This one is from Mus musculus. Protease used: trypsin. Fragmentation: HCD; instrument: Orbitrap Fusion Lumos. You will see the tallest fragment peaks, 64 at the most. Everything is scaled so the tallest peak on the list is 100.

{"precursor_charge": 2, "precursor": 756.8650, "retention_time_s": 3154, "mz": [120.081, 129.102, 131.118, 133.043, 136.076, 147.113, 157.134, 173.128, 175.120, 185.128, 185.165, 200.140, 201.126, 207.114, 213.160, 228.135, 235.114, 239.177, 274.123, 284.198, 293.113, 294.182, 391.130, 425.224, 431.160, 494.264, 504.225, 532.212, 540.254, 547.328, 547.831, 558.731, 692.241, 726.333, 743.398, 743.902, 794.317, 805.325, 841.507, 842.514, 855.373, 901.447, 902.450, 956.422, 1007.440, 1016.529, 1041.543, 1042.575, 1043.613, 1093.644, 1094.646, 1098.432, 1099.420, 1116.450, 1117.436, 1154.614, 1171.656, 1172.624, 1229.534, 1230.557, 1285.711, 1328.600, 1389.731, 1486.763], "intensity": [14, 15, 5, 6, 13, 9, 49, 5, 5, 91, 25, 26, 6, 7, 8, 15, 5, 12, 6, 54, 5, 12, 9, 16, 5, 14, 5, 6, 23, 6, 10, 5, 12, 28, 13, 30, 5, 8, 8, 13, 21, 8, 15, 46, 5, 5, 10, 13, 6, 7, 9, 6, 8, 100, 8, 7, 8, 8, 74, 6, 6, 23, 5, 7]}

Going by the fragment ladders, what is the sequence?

Taking the precursor at m/z 756.8650 with its charge of 2+, we get a neutral mass of 1511.715 Da.

From a start of water plus a proton (19.018), the y ions read from the C-terminal end:
y1 147.113: +128.095 = K
y2 294.182: +147.069 = F
y3 425.224: +131.042 = M
y4 540.254: +115.030 = D
y5 726.333: +186.079 = W
y6 855.373: +129.040 = E
y7 956.422: +101.049 = T
y8 1116.450: +160.028 = C(+57.02)
y9 1229.534: +113.084 = L/I
y10 1328.600: +99.066 = V
Gap from the last y ion to MH+: 184.12 = a gap that could be A + L/I

Start at 1.007 (a proton) and follow the b series from the N-terminus:
b2 185.128: +184.121 = a gap that could be A + L/I
b3 284.198: +99.070 = V

Together the steps give [184.121 Da]VLC(cam)TEWDMFK, with each open stretch written as its mass. I and L are not distinguished.

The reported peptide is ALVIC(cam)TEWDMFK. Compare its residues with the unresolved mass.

184.121 = AL (calculated 184.121)
Whole peptide: calculated 1511.715 Da, measured 1511.715.

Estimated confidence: very strong
Fragment annotation: immonium F 120.08, y1-H2O 129.10, immonium C(cam) 133.04, y1 147.11, a2 157.13, b2 185.13, int(LV-CO) 185.17, int(LV) 213.16, int(IC(cam)) 274.12, b3 284.20, y2 294.18, int(C(cam)TE) 391.13, y3 425.22, int(EWD) 431.16, y4 540.25, y8²⁺ 558.73, y5 726.33, y6 855.37, y7 956.42, y8-H2O 1098.43, y8-NH3 1099.42, y8 1116.45, y9 1229.53, y10 1328.60